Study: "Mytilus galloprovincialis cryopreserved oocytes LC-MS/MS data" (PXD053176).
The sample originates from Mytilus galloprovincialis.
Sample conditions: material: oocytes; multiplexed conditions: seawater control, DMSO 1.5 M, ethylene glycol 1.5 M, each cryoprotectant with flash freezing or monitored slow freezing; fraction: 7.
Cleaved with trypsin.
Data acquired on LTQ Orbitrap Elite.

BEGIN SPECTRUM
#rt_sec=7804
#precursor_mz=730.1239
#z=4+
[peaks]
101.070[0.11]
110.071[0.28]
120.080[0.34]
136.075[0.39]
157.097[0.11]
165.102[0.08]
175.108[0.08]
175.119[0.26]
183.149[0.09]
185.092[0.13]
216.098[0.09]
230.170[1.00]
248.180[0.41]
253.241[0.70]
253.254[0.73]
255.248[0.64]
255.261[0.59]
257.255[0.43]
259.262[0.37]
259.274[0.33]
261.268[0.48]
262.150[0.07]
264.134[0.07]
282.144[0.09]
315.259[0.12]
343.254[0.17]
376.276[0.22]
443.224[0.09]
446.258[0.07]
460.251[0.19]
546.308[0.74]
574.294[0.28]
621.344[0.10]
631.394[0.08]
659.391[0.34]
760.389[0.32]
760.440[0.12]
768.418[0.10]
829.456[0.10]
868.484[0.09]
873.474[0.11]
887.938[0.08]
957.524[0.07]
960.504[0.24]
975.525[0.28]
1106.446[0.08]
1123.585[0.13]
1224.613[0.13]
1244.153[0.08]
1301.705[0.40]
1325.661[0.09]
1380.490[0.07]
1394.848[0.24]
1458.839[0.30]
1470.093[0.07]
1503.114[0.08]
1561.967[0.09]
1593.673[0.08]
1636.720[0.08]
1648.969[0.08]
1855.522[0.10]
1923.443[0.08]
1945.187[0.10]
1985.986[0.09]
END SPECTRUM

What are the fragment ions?
175.12 (y1 +R); 460.25 (y4 +PST); 574.29 (y5 +N); 760.39 (y7 +SV); 873.47 (y8 +L); 960.50 (y9 +S); 1123.59 (y10 +Y); 1224.61 (y11 +T); 1325.66 (y12 +T); 546.31 (b4); 659.39 (b5 +I); 760.44 (b6 +T); 975.53 (b8 +SQ); 443.22 (y4-NH3); 829.46 (b7-H2O); 957.52 (b8-H2O); 631.39 (a5); 101.07 (Imm-Q); 120.08 (Imm-F); 136.08 (Imm-Y); 230.17 (cleaved tag)

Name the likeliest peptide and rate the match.
* [TMT6plex]-SGATITSQFQSASPTTYSLSVNPSTR - firm

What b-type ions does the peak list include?
b4, b5, b6 and b8.